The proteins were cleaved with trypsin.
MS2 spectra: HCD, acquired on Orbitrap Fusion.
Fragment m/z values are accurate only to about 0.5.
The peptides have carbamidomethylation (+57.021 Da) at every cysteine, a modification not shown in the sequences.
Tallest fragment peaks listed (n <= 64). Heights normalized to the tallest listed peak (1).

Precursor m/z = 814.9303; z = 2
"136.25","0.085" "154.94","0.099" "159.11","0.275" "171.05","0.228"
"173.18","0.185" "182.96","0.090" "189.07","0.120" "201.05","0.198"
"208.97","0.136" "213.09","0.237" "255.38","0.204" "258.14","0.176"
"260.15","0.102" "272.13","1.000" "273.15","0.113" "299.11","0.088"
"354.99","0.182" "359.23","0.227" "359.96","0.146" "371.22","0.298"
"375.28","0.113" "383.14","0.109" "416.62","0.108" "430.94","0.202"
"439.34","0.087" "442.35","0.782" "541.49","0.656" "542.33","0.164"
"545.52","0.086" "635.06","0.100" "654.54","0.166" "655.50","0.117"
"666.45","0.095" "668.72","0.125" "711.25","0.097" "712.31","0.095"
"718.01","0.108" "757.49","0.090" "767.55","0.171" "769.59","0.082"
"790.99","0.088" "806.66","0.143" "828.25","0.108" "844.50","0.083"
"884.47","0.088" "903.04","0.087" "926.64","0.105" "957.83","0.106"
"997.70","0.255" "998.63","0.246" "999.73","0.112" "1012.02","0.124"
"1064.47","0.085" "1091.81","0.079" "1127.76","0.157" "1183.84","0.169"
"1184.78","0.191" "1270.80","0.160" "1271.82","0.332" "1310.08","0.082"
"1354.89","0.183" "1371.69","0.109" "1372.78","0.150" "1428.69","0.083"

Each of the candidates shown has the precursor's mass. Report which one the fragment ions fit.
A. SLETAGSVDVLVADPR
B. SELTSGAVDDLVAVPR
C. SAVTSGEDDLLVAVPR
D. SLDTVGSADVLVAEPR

C, sequence SAVTSGEDDLLVAVPR. Count of matched b and y ions: 8 for A, 8 for B, 13 for C and 3 for D.

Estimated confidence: 0.99
Peak annotations:
272.13	y2
371.22	y3
442.35	y4
541.49	y5
654.54	y6
767.55	y7
997.70	y9
1183.84	y11
1270.80	y12
1371.69	y13
159.11	b2
258.14	b3
359.23	b4
844.50	b9-H2O
542.33	y5 iso1